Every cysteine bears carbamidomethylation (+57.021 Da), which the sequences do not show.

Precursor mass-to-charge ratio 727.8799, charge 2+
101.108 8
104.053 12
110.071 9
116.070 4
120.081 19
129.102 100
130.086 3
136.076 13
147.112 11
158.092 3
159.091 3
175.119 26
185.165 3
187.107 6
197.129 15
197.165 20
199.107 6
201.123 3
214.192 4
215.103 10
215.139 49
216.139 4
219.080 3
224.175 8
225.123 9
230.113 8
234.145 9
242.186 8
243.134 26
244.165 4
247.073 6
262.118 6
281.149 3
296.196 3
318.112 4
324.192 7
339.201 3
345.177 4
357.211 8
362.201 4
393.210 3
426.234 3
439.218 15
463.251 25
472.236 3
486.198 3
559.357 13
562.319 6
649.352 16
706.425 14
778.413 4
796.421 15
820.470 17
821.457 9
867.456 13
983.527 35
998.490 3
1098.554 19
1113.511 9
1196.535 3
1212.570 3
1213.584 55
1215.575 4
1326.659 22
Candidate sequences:
1. KIDDYNFGTLLR (very likely)
PTMs: none
Chemical formula: C66H103N17O20
Matched intensity: 36%
Bond coverage: 8 of 11
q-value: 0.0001
Protein: Protein PBDC1 homolog (NCU09442, Q7S1X3)
Protein positions: 99-110
Taxon: Neurospora crassa
Precursor neutral mass: 1453.745 Da
Residues whose order the peaks leave open: G8-L11
Identified fragments:
175.119  y1
559.357  y5
706.425  y6
820.470  y7
983.527  y8
1098.554  y9
1213.584  y10
1326.659  y11
242.186  b2
357.211  b3
472.236  b4
158.092  y1-NH3
224.175  b2-H2O
339.201  b3-H2O
101.108  a1
214.192  a2
120.081  immonium F
136.076  immonium Y

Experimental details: Taxon: Neurospora crassa. The digest was prepared with trypsin. The peptides were measured on Q Exactive.